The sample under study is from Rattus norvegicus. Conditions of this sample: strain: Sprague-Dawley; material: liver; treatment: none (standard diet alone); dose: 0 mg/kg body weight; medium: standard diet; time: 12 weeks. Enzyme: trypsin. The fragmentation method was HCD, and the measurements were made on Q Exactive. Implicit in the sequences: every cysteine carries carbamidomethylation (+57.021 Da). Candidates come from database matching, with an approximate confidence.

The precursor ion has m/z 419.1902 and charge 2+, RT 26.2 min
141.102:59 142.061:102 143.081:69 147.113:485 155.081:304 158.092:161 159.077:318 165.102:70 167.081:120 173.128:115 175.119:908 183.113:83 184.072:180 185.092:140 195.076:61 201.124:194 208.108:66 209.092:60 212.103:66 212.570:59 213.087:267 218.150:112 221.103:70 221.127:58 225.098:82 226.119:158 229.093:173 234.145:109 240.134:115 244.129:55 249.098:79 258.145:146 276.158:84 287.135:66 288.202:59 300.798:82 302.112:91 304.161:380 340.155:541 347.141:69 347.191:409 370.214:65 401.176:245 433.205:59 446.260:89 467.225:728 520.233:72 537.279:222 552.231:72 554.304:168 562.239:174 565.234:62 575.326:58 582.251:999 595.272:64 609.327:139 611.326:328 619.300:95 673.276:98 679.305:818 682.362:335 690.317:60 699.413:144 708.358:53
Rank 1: ASPDYER
Probability correct: 99%
Elemental formula: C35H52N10O14
Calculated mass: 836.3664 Da
Explained intensity: 45%
Cleavages seen: 5 of 6
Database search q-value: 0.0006
Protein: Aldehyde dehydrogenase family 3 member A2 (Aldh3a2, P30839)
Residues: 275-281
Order taken from the database: A1-S2
Labelled peaks: y1-17 at 158.09, b2 at 159.08, int(SP-18) at 167.08, y1 at 175.12, int(SP) at 185.09, int(PD) at 213.09, y2-17 at 287.14, y2 at 304.16, y5^2+ at 340.16, y3 at 467.23, y4 at 582.25, y5 at 679.31